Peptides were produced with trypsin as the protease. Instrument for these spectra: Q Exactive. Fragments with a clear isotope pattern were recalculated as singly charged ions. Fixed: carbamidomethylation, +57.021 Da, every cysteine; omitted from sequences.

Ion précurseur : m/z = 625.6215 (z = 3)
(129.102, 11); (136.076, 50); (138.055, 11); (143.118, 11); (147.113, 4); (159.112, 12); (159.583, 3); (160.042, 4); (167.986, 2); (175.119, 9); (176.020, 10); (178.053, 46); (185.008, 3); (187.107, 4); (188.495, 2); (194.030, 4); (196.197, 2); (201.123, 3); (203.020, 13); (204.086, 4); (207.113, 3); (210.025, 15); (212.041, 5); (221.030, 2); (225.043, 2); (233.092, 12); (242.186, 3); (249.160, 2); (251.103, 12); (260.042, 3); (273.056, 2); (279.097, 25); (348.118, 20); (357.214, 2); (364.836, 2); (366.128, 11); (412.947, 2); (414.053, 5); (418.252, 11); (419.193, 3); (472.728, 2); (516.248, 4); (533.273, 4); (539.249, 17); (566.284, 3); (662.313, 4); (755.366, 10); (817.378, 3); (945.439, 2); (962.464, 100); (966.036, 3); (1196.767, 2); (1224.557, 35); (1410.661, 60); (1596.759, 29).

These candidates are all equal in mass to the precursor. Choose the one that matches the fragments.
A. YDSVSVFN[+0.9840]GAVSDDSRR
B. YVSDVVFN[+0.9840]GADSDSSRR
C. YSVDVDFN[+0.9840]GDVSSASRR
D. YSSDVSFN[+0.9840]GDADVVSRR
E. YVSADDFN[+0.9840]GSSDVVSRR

Answer: A

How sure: 99%
Ions assigned: 962.464 (y9), 1410.661 (y13), 136.076 (Imm-Y), 1224.557 (y11), 1596.759 (y15), 279.097 (b2), 348.118 (b3-H2O), 539.249 (y10++), 159.112 (internal SV-CO), 251.103 (a2), 418.252 (y3), 366.128 (b3), 755.366 (y14++), 175.119 (y1), 187.107 (internal SV), 662.313 (y12++), 516.248 (y4-NH3), 533.273 (y4), 817.378 (y7-NH3), 419.193 (internal VFN[+0.9840]G), 945.439 (y9-NH3), 472.728 (y9-H2O++)